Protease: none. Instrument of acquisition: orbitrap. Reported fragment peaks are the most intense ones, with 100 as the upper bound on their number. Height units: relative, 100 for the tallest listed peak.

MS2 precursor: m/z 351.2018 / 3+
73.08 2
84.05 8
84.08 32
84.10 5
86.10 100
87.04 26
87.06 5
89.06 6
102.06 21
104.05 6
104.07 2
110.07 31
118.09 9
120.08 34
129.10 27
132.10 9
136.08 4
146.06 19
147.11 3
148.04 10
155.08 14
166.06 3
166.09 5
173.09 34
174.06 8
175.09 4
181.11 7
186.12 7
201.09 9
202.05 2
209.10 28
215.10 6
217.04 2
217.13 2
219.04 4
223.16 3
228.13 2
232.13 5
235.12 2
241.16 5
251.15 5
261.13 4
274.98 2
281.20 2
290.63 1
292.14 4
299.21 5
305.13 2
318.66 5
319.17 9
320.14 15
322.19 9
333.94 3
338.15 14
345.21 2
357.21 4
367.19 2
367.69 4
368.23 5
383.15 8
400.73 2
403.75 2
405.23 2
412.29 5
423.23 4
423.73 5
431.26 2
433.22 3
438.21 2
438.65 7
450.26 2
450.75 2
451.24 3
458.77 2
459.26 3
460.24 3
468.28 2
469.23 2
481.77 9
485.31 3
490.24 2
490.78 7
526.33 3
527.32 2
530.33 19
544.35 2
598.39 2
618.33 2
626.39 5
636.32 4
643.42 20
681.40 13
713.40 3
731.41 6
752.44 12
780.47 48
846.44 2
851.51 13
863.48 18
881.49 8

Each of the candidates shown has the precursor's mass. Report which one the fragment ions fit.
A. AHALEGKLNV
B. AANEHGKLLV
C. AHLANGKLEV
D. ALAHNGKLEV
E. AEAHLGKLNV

AEAHLGKLNV, listed as E. Number of matched b and y ions: 6 for A, 3 for B, 4 for C, 2 for D and 9 for E.

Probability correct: 0.99
Assigned peaks:
immonium E-H2O	84.05
immonium K-NH3	84.08
immonium L/I	86.10
immonium N	87.06
immonium E	102.06
immonium H	110.07
y1	118.09
a2	173.09
b2	201.09
y2-NH3	215.10
y2	232.13
int LGK	299.21
int EAH-H2O	320.14
int AHL	322.19
int EAH	338.15
y3	345.21
int LGKL	412.29
y9-H2O²⁺	481.77
y9²⁺	490.78
y5	530.33
y6-NH3	626.39
y6	643.42
y7	780.47
y8	851.51